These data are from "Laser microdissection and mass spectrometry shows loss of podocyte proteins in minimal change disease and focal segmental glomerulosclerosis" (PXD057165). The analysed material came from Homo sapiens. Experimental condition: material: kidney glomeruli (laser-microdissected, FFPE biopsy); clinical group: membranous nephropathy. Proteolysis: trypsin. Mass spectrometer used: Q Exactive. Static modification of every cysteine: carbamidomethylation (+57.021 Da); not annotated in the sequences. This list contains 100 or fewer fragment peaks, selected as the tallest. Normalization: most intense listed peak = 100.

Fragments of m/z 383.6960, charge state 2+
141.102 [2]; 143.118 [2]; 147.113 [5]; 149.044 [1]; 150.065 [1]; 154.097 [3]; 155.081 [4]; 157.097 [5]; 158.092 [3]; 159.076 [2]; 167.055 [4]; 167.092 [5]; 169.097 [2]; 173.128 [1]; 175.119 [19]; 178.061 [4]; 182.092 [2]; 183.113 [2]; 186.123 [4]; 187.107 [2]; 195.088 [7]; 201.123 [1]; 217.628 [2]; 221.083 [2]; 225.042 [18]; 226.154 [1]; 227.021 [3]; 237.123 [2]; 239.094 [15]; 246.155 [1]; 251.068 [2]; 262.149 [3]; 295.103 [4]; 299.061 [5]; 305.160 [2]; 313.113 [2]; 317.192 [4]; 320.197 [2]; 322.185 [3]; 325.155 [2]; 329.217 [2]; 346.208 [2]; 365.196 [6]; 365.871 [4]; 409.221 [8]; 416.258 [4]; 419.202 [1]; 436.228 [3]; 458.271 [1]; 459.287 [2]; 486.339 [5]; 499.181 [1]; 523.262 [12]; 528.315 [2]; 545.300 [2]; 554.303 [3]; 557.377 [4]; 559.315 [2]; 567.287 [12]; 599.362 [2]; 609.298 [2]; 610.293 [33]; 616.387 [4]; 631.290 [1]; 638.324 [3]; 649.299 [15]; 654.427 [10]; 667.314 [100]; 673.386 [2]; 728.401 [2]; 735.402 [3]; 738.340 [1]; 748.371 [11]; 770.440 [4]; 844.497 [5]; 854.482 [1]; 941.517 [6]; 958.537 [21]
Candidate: VGSSNFR (0.99)
Modified residues: none; Molecular formula: C32H51N11O11; Theoretical neutral mass: 765.3770 Da; Error: +0.6 ppm; Bonds covered: 6 of 6; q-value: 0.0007; Protein: Keratin, type II cytoskeletal 8 (KRT8, P05787); Order taken from the database: none
Peaks accounted for: y1 at 175.119 | y2 at 322.185 | y3 at 436.228 | y4 at 523.262 | y5 at 610.293 | y6 at 667.314 | b2 at 157.097 | y1-NH3 at 158.092 | y2-NH3 at 305.160 | y3-NH3 at 419.202 | y6-H2O at 649.299 | y6-H2O²⁺ at 325.155